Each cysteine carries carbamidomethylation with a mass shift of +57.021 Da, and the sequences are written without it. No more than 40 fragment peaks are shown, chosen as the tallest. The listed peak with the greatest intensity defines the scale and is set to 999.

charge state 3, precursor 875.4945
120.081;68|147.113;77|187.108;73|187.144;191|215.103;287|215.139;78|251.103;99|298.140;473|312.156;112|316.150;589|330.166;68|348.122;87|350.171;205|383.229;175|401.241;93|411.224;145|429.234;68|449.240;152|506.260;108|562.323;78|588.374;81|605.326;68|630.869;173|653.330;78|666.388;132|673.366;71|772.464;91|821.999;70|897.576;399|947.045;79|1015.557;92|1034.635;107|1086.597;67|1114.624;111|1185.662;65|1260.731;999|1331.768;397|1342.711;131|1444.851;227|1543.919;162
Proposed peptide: VDTIFGVSYVVLAPEHPLVTQLVK 0.99
Modifications: none
Molecular formula: C124H198N28O34
Error: -0.3 ppm
Intensity explained: 84%
Taxon: Dehalobacter restrictus
Neutral mass: 2623.462 Da
Residues whose order the peaks leave open: V1-D2, F5-V7, S8-Y9, P14-E15, P17-V19, T20-V23
Fragment matches: 147.113 (y(1)), 588.374 (y(5)), 897.576 (y(8)), 1034.635 (y(9)), 1260.731 (y(11)), 630.869 (y(11)²⁺), 1331.768 (y(12)), 666.388 (y(12)²⁺), 1444.851 (y(13)), 1543.919 (y(14)), 772.464 (y(14)²⁺), 821.999 (y(15)²⁺), 947.045 (y(17)²⁺), 215.103 (b(2)), 316.150 (b(3)), 429.234 (b(4)), 298.140 (b(3)-H2O), 411.224 (b(4)-H2O), 187.108 (a(2)), 401.241 (a(4)), 187.144 (internal-TI-CO), 215.139 (internal-TI), 251.103 (internal-SY), 312.156 (internal-DTI-H2O), 330.166 (internal-DTI), 350.171 (internal-VSY), 449.240 (internal-VSYV), 673.366 (internal-PEHPLV), 120.081 (imm F)

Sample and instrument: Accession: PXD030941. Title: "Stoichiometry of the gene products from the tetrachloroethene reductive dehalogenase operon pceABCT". The biological source of the sample is Dehalobacter restrictus. Proteins were proteolysed with trypsin. Peptides were fragmented with HCD and the spectra were recorded on Orbitrap Exploris 480.